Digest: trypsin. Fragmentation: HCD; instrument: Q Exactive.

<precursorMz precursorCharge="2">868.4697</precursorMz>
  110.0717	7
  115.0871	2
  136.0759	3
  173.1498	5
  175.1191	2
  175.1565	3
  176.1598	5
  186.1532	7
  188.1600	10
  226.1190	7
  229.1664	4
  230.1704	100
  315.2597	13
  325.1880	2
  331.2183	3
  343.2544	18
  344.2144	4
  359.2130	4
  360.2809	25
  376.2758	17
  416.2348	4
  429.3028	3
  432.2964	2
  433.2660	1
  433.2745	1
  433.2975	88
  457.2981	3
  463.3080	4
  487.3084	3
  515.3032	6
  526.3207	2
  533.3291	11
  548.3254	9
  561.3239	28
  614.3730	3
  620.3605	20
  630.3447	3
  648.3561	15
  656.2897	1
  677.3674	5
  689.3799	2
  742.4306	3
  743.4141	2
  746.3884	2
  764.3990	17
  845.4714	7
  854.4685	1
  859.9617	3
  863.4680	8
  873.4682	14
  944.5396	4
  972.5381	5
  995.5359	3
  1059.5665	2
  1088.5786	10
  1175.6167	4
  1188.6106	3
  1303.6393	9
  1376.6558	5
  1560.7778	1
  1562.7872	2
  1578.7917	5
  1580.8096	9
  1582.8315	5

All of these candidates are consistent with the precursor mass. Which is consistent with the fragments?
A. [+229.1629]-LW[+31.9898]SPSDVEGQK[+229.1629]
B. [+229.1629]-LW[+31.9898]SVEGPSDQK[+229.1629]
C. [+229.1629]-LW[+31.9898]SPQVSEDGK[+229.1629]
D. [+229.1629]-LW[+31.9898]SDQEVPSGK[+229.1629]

Candidate C.

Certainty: highly likely, 90%
Explained peaks: intact tag 230.17 | y2 433.30 | b2 561.32 | a3 620.36 | b1 343.25 | y1 376.28 | y5 764.40 | b3 648.36 | b5 873.47 | a1 315.26 | a2 533.33 | y8 1088.58 | y3 548.33 | b9 1303.64 | y6 863.47 | internal-PQ 226.12 | a5 845.47 | y10-NH3 1376.66 | b6 972.54 | y4 677.37 | a6 944.54 | y9 1175.62 | precursor-NH3++ 859.96 | b8 1188.61 | b3-H2O 630.34 | b7 1059.57 | y5-H2O 746.39 | internal-PQV 325.19 | internal-PQVSED 656.29